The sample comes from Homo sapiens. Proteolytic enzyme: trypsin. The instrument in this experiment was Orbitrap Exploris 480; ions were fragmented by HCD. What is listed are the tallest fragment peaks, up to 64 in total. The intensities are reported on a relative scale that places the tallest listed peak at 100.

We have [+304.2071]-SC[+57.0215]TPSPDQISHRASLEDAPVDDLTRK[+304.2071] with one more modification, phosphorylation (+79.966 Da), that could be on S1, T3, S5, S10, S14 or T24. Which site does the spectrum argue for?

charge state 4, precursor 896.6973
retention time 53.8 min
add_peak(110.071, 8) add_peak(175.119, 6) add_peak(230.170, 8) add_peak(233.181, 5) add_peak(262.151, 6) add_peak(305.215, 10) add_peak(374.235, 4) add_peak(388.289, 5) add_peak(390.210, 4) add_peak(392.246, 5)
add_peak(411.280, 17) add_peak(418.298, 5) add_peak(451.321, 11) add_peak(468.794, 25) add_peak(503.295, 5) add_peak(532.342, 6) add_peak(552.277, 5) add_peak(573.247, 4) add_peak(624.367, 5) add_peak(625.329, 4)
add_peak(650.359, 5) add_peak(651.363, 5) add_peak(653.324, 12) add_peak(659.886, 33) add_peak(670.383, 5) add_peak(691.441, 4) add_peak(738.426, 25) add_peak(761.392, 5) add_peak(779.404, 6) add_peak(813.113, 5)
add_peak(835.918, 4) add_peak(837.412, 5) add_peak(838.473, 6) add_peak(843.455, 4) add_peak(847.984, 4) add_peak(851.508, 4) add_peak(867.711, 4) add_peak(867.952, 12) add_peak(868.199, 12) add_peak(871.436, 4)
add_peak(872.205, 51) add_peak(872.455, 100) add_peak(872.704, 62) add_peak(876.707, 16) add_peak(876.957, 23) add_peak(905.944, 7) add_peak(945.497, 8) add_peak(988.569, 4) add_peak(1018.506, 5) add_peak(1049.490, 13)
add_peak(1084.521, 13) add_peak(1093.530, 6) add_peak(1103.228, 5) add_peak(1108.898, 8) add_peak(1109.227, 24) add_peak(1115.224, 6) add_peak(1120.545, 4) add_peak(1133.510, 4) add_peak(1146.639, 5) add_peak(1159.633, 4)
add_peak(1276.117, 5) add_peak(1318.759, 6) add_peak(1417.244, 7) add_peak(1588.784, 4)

On the basis of b_12^2 at 835.918 and b_13^2 at 871.436, the site that fits is S14, not S10. Looking at b_5 at 837.412, b_13^2 at 871.436 and b_7 at 1049.490, the match is with S14, not with S5. S14, not T24, is consistent with y_4^2 at 411.280, y_5^2 at 468.794 and y_9^2 at 659.886. The site turns out to be S14: [+304.2071]-SC[+57.0215]TPSPDQISHRAS[+79.9663]LEDAPVDDLTRK[+304.2071].

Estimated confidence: high
Ion assignments:
ion	m/z
immonium H	110.071
whole tag	305.215
b_1	392.246
y_4^2	411.280
y_1	451.321
y_5^2	468.794
b_2	552.277
y_8^2	624.367
a_3	625.329
b_3	653.324
y_9^2	659.886
y_3-NH3	691.441
b_12^2	835.918
b_5	837.412
b_13^2	871.436
p-H3PO4^4	872.205
p-H3PO4^4 iso1	872.455
p-H3PO4^4 iso2	872.704
b_14-H3PO4^2	905.944
b_7	1049.490
b_17-H3PO4^2	1084.521
b_17^2	1133.510
y_9	1318.759
y_23-H3PO4^2	1417.244